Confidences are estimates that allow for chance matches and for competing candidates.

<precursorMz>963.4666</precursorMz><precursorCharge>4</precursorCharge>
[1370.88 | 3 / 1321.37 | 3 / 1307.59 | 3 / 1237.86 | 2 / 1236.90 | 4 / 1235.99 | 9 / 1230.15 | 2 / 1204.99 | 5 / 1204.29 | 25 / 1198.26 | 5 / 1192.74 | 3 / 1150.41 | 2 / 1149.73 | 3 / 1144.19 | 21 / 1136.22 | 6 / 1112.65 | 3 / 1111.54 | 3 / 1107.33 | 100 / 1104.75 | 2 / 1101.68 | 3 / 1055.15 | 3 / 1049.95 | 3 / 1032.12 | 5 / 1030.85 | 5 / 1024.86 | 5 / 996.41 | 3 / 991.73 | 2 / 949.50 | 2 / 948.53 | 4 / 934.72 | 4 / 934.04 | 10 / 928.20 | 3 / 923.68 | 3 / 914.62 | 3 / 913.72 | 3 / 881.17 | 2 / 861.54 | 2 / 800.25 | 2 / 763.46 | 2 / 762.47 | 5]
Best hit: [+57.0215]-AAVYQPQPHPQPPPYGHC[+57.0215]VTDSGVVYSVGMQWLK, 15%; alternatively AAVYQPQPH[+57.0215]PQPPPYGHC[+57.0215]VTDSGVVYSVGMQWLK, 10%; alternatively AAVYQPQPHPQPPPYGH[+57.0215]C[+57.0215]VTDSGVVYSVGMQWLK, 5%; alternatively another sequence or form, 70%
The site of the modification is ambiguous.
Measured neutral mass: 3849.837 Da
What each peak is, assuming the first:
* 762.47 = y6
* 763.46 = y6 13C
* 861.54 = y7
* 948.53 = y8
* 949.50 = y8 13C
* 1111.54 = y9
* 1112.65 = y9 13C
* 1235.99 = b33(3+) or y33-H2O(3+)
* 1321.37 = b24(2+)
* 1370.88 = b25(2+)

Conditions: Taxonomy: Homo sapiens. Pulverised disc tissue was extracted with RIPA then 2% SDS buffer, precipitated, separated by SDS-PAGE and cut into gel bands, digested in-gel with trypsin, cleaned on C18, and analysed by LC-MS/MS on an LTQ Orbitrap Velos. Sample conditions: clinical group: herniated disc. Digest: trypsin. Fragmentation by CID; spectra measured on LTQ Orbitrap Velos. Fragment tolerance: 0.5 m/z.